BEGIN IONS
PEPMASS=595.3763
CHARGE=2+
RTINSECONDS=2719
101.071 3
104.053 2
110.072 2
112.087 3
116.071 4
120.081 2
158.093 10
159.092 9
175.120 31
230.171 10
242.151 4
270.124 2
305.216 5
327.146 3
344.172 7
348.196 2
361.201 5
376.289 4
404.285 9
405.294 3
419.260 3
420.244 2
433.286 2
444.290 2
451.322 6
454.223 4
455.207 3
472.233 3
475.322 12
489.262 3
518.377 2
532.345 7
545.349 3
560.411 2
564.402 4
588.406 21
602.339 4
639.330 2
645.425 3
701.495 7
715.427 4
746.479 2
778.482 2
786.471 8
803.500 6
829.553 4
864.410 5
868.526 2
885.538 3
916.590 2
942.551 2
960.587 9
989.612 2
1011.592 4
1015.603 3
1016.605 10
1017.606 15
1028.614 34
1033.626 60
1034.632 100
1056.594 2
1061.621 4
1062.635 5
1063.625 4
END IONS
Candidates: {"(tmtpro)-VALIQWR": "very strong, 99%"}
Mods: a TMTpro tag on the N-terminus
Elemental formula: C50[13C]7H93N13[15N]2O12
Mass error: +6.4 ppm
Intensity explained: 30%
Bond coverage: 6 of 6
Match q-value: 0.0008
Measured neutral mass: 1188.738 Da
Assigned peaks: 175.120 = y(1); 361.201 = y(2); 489.262 = y(3); 602.339 = y(4); 715.427 = y(5); 786.471 = y(6); 404.285 = b(1); 475.322 = b(2); 588.406 = b(3); 701.495 = b(4); 829.553 = b(5); 158.093 = y(1)-NH3; 344.172 = y(2)-NH3; 472.233 = y(3)-NH3; 376.289 = a(1); 560.411 = a(3); 101.071 = imm. Q; 112.087 = imm. R-NH3; 159.092 = imm. W; 305.216 = intact tag

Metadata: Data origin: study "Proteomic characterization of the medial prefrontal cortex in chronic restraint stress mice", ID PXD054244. The origin of the sample is Mus musculus. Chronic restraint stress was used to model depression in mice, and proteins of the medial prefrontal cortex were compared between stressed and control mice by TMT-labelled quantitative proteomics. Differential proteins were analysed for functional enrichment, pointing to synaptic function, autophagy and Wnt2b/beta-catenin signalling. Experimental condition: material: medial prefrontal cortex. Peptides were produced with trypsin as the protease. What were the spectra measured on? Orbitrap Fusion Lumos.